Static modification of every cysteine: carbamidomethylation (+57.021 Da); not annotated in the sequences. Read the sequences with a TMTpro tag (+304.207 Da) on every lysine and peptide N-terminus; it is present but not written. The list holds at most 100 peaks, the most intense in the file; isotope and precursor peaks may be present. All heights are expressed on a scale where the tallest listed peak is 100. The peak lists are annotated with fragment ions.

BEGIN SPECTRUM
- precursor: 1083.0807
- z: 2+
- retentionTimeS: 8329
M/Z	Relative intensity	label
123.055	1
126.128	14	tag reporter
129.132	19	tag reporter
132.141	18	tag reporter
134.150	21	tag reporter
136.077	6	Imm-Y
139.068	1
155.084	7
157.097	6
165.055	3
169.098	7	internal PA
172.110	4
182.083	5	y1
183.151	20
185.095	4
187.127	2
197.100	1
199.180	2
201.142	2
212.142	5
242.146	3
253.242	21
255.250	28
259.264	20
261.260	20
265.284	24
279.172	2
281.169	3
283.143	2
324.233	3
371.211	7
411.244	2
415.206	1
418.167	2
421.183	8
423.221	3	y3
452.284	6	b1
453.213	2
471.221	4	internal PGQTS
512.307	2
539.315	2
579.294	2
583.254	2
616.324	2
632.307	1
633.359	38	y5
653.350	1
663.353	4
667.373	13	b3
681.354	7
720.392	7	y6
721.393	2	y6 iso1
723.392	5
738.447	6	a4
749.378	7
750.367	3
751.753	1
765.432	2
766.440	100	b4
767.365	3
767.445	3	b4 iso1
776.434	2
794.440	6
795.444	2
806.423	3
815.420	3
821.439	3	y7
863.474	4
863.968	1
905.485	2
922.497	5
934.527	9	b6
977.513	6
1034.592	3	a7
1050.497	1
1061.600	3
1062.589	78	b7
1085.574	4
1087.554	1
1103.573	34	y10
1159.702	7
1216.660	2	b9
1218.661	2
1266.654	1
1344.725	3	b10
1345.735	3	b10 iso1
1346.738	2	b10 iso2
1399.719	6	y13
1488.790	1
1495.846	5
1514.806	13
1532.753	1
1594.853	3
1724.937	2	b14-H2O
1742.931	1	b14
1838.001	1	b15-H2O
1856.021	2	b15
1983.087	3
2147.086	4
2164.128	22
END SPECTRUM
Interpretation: FQSVPAQPGQTSPLLQY (98%)
Matched intensity: 54%; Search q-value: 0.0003; Order not shown by the fragments: Q2-S3, P5-A6, P8-G9, P13-L14

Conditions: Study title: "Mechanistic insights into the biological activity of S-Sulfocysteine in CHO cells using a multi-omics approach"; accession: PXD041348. Source organism: Cricetulus griseus. Sample details: run type: fraction series; strain: CHO-K1 GS; material: cells; extract: tryptic peptides, high pH reversed-phase fraction; fraction: fraction 3. Proteolysis: trypsin. The mass spectrometer was timsTOF Pro.